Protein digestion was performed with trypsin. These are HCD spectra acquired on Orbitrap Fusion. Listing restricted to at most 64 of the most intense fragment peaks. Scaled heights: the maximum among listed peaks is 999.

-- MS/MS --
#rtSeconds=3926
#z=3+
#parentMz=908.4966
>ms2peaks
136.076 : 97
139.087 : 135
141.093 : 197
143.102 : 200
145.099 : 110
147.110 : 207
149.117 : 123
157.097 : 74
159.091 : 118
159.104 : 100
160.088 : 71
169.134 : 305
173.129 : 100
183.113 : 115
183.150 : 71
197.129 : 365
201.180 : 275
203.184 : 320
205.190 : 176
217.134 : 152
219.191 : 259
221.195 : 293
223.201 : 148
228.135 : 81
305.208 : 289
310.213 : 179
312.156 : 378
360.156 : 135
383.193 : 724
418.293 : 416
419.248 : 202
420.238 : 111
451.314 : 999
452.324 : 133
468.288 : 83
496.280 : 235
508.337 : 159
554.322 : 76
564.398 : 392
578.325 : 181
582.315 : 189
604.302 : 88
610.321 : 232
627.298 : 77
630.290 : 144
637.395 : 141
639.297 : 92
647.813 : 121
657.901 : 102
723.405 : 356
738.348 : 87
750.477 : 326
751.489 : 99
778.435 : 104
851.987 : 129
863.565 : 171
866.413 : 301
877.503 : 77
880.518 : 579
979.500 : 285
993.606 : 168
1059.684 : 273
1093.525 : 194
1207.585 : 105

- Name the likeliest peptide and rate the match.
  1. [iTRAQ8plex]-LC[Carbamidomethyl]C[Carbamidomethyl]QLNNSELGAPVLWLK[iTRAQ8plex]	99%

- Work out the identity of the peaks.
  159.09	imm(W)
310.21	int(PVL)
418.29	b1
451.31	y1
564.40	y2
578.33	b2
738.35	b3
750.48	y3
863.57	y4
866.41	b4
979.50	b5
1059.68	y6
1093.53	b6
1207.59	b7

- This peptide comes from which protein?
  non-specific serine/threonine protein kinase (A0A8D1NFF7), residues 4658 to 4675 (other genes whose proteins hold it: 8).

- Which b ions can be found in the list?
  b1, b2, b3, b4, b5, b6 and b7.